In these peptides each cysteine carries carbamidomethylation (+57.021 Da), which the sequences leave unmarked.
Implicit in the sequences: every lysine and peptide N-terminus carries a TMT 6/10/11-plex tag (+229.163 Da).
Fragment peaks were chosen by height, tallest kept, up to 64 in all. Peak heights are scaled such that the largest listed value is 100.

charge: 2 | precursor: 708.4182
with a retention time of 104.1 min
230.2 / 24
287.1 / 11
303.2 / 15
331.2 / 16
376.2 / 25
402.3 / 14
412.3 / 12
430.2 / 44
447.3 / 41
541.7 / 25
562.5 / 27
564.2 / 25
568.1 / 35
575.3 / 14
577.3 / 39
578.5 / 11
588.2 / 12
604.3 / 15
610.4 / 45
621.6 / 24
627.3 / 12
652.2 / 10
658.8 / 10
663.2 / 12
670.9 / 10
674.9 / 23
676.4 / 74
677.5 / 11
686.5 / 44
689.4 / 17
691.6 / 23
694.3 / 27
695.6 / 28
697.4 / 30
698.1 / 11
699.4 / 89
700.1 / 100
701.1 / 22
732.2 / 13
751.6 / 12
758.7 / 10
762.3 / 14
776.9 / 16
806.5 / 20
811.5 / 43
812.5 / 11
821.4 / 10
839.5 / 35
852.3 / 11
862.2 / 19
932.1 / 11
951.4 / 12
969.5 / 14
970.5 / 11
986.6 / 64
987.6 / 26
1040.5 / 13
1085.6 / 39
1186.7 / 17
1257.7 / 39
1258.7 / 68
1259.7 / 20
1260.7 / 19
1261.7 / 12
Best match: TVFQTYAK
Confidence in the match: 99%
Other possibilities: none
Precursor error: -0.5 ppm; Share of listed intensity explained: 36%; Cleavages seen: 6 of 7; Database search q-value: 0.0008; Precursor neutral mass: 1414.822 Da
Fragment ions: 303.2 [a1], 331.2 [b1], 376.2 [y1], 402.3 [a2], 412.3 [b2-H2O], 430.2 [b2], 447.3 [y2], 577.3 [b3], 610.4 [y3], 699.4 [p-H2O^2], 806.5 [b5], 821.4 [y5-H2O], 839.5 [y5], 951.4 [b6-H2O], 969.5 [b6], 970.5 [b6+i], 986.6 [y6], 987.6 [y6+i], 1040.5 [b7], 1085.6 [y7]

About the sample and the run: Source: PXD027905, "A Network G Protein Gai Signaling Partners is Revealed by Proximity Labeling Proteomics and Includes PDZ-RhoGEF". The material is from Homo sapiens. Digestion enzyme: trypsin. Fragmentation by CID; spectra measured on Orbitrap Fusion. Fragment masses are of low resolution, good to about 0.5 m/z.